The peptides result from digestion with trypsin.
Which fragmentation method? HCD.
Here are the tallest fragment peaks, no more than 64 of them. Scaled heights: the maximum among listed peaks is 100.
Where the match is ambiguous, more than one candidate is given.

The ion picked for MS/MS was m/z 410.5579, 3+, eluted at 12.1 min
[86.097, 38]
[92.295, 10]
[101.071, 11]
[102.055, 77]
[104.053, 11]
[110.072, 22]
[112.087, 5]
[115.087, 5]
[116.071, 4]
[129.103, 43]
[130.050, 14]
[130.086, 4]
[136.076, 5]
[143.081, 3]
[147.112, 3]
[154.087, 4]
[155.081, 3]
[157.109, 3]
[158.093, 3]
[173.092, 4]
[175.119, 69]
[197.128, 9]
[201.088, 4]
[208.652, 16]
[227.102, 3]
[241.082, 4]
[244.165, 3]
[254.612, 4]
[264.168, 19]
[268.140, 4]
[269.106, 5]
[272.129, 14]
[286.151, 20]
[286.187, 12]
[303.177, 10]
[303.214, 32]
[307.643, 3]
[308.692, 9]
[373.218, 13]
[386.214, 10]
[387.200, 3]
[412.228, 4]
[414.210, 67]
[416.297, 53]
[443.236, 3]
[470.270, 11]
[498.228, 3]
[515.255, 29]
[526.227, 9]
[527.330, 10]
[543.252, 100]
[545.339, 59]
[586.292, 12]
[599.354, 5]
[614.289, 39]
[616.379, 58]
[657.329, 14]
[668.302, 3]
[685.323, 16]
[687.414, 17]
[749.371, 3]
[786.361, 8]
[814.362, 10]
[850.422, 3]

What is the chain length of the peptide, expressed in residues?
Its length is 10 residues.

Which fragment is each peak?
86.097 immonium L/I, 101.071 immonium Q, 102.055 immonium E, 112.087 immonium R-NH3, 115.087 AA-CO internal, 143.081 AA internal, 157.109 y(1)-H2O+, 158.093 y(1)-NH3+, 173.092 EA-CO internal, 175.119 y(1)+, 201.088 EA internal, 208.652 y(3)++, 264.168 y(4)-H2O++, 268.140 b(2)-H2O+, 272.129 b(4)++, 286.151 b(2)+, 286.187 y(2)-NH3+, 303.214 y(2)+, 308.692 y(5)++, 386.214 a(3)+, 414.210 b(3)+, 416.297 y(3)+, 515.255 a(4)+, 526.227 b(4)-NH3+, 527.330 y(4)-H2O+, 543.252 b(4)+, 545.339 y(4)+, 586.292 a(5)+, 599.354 y(5)-NH3+, 614.289 b(5)+, 616.379 y(5)+, 657.329 a(6)+, 668.302 b(6)-NH3+, 685.323 b(6)+, 687.414 y(6)+, 814.362 b(7)+

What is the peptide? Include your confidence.
REQEAAELKR [secure, 99%]

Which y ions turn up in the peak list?
y1, y2, y3, y4, y5 and y6.